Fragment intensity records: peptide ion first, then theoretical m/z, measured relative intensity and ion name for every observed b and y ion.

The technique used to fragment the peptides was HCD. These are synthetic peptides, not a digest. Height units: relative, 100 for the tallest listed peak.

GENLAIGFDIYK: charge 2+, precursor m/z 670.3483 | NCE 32
147.113 18 y1
187.071 48 b2
301.114 81 b3
310.176 43 y2
414.198 20 b4
423.260 18 y3
485.235 18 b5
538.287 12 y4
598.320 6 b6
685.356 18 y5
742.377 100 y6
855.461 82 y7
926.498 100 y8
1039.582 18 y9
1153.625 11 y10

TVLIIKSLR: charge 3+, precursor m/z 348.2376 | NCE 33
175.119 26 y1
201.123 16 b2
252.169 4 y4 2+
288.203 6 y2
308.711 7 y5 2+
314.207 4 b3
365.253 7 y6 2+
375.235 34 y3
421.795 8 y7 2+
503.330 60 y4
616.414 100 y5
729.498 28 y6
842.582 3 y7

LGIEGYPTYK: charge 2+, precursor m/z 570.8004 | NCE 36
147.113 57 y1
171.113 25 b2
284.197 22 b3
310.176 25 y2
411.224 8 y3
413.239 2 b4
508.277 100 y4
671.340 100 y5
728.361 39 y6
857.404 46 y7
970.488 31 y8
1027.510 25 y9

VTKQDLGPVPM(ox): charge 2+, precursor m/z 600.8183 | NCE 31
166.053 10 y1
201.123 1 b2
263.106 100 y2
457.277 2 b4
516.249 2 y5
572.304 2 b5
685.388 3 b6
742.409 2 b7
839.462 2 b8
938.531 13 b9

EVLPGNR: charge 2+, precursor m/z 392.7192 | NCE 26
175.119 2 y1
222.122 46 y4 2+
229.118 20 b2
278.664 6 y5 2+
346.183 9 y3
443.236 100 y4
556.320 23 y5

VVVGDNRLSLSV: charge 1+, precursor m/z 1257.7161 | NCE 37
199.144 31 b2
205.118 6 y2
298.213 5 b3
470.261 5 b5
674.420 10 y6
740.405 23 b7
788.462 100 y7
940.521 5 b9
960.511 4 y9
1053.605 6 b10
1140.637 7 b11
1158.648 81 y11